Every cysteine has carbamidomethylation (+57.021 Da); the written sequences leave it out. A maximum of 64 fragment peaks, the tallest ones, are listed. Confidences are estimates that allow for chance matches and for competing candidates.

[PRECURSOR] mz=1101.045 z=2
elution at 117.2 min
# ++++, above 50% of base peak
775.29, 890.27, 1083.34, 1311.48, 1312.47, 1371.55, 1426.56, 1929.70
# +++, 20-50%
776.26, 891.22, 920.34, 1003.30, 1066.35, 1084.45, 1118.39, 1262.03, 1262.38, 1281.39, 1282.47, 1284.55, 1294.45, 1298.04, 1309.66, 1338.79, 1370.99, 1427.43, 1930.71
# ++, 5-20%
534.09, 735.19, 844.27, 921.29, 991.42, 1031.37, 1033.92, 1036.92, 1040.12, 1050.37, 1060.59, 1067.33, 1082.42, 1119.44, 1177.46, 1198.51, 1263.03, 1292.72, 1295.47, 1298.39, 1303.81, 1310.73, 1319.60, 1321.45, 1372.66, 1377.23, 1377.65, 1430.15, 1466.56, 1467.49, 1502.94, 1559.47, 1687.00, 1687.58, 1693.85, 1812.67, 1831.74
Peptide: DFVFLLNAYDIDPGSYVPR
P(correct): 90%
PTMs: none; Share of listed intensity explained: 61%; Measured neutral mass: 2200.075 Da
Peaks accounted for:
mz,ion
775.29,y(7)
1311.48,b(11)
1426.56,b(12)
890.27,y(8)
1083.34,b(9)
1312.47,b(11) isotope
1929.70,b(17)
1427.43,b(12) isotope
776.26,y(7) isotope
1281.39,y(11)
1930.71,b(17) isotope
1118.39,y(10)
1282.47,y(11) isotope
891.22,y(8) isotope
1066.35,b(9)-NH3
1003.30,y(9)
1294.45,b(11)-NH3
920.34,b(8)
1084.45,b(9) isotope
1198.51,b(10)
1812.67,b(16)-H2O
1119.44,y(10) isotope
1466.56,y(13)
1295.47,b(11)-NH3 isotope
1467.49,y(13) isotope
534.09,y(4)
1067.33,b(9)-NH3 isotope
735.19,b(6)

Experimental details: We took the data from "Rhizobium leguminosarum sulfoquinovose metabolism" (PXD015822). The sample was prepared from Rhizobium cf. leguminosarum. Protein cleavage by trypsin. These are CID spectra acquired on LTQ Orbitrap Elite. MS2 resolution: low (0.5 m/z tolerance).